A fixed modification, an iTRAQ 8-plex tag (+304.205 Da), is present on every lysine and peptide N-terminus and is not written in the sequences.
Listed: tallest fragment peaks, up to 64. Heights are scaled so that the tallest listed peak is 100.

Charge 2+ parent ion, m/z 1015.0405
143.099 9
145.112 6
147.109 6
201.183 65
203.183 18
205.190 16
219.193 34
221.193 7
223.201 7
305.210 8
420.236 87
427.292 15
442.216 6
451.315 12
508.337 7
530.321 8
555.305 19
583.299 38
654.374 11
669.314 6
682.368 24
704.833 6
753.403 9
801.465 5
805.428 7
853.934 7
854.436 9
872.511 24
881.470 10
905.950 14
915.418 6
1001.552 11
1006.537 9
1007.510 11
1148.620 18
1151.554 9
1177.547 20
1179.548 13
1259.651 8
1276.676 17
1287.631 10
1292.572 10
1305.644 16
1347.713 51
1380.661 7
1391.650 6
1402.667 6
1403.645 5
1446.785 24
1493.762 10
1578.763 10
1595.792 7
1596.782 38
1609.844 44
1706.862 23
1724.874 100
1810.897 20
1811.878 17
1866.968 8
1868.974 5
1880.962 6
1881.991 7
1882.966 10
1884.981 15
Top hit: DYVAQFEASALGK + a sodium ion in place of a proton (+21.982 Da) (site open) (prob. 0.90)
Protein: Apolipoprotein A-I (APOA1, P15497)
Position in protein: 51-63
Taxon: Bos taurus
Interpreted peaks:
420.24,b1
1347.71,y10
1609.84,y12
583.30,b2
682.37,b3
1446.79,y11
555.31,a2
1148.62,y8
1276.68,y9
1179.55,b7
451.32,y1
654.37,a3
1001.55,y7
1578.76,b12
881.47,b5
1151.55,a7
753.40,b4
1006.54,p-17^2+
1259.65,y9-17
305.21,whole tag
805.43,y12^2+
508.34,y2
1391.65,b10-17

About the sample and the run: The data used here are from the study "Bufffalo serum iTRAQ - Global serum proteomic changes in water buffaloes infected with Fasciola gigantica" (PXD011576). Taxonomy: Bos taurus. The sample: material: serum; extract: abundant protein depletion (ProteoMiner), tryptic peptides. Proteolysis was carried out with trypsin. Peptides were fragmented with HCD and the spectra were recorded on LTQ Orbitrap.